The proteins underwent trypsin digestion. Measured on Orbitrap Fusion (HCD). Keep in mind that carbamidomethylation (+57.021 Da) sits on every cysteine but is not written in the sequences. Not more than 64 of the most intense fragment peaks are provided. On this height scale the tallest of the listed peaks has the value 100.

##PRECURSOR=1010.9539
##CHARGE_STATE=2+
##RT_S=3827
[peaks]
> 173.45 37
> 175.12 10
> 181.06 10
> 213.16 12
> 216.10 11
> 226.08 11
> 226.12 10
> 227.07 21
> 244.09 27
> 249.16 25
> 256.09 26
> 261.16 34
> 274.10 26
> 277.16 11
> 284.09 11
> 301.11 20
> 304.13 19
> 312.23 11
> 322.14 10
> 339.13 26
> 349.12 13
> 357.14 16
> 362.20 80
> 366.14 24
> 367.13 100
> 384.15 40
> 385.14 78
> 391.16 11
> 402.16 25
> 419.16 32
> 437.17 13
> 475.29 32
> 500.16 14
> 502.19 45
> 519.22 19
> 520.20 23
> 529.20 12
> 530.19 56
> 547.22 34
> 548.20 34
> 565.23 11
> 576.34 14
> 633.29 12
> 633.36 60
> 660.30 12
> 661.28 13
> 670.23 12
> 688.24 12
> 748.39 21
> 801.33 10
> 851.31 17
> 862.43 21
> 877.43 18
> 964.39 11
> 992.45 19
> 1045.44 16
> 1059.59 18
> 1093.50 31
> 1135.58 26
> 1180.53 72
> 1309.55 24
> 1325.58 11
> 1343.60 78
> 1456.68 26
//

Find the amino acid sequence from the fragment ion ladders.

With m/z 1010.9539 and charge 2+, the precursor has a neutral mass of 2019.893 Da.

The y series is read from the C-terminus and starts from water plus a proton (19.018):
y2 261.16: +242.14 = perhaps E + L/I, or K + N (order unknown)
y3 362.20: +101.04 = T
y4 475.29: +113.09 = L/I
y5 576.34: +101.05 = T
y6 633.36: +57.02 = G
y7 748.39: +115.03 = D
y8 877.43: +129.04 = E
y9 992.45: +115.02 = D
y10 1093.50: +101.05 = T
y11 1180.53: +87.03 = S
y12 1343.60: +163.07 = Y
y13 1456.68: +113.08 = L/I
Subtract the last y ion from the whole peptide (MH+): 564.22 = a stretch of undetermined residues

For the b series, read from the N-terminus and start from a proton (1.007):
b2 244.09: +243.08 = perhaps D + Q, or E + N, or G + W (order unknown)
b3 301.11: +57.02 = G
b4 402.16: +101.05 = T
b5 565.23: +163.07 = Y

Reading, N- to C-terminus: <gap 243.08>GTYLYSTDEDGTLT<gap 242.14> (unresolved stretches are given as masses). Mass does not tell L from I, so L stands for either.

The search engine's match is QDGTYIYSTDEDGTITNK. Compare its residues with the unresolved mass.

QD accounts for the 243.08 gap (calc. 243.086).
NK accounts for the 242.14 gap (calc. 242.138).
Whole peptide: calculated 2019.891 Da, measured 2019.893.

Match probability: 99%
Assignments: y2 at 261.16, y3 at 362.20, y4 at 475.29, y5 at 576.34, y6 at 633.36, y7 at 748.39, y8 at 877.43, y9 at 992.45, y10 at 1093.50, y11 at 1180.53, y12 at 1343.60, y13 at 1456.68, b2 at 244.09, b3 at 301.11, b4 at 402.16, b5 at 565.23, y12-H2O at 1325.58, b2-H2O at 226.08, b2-NH3 at 227.07, b3-NH3 at 284.09, b4-H2O at 384.15, b4-NH3 at 385.14, b5-H2O at 547.22, b5-NH3 at 548.20, b6-H2O at 660.30, b6-NH3 at 661.28, a2 at 216.10, int(YI-CO) at 249.16, int(DGT-H2O) at 256.09, int(DGT) at 274.10, int(YI) at 277.16, int(GTY-H2O) at 304.13, int(GTY) at 322.14, int(DGTY) at 437.17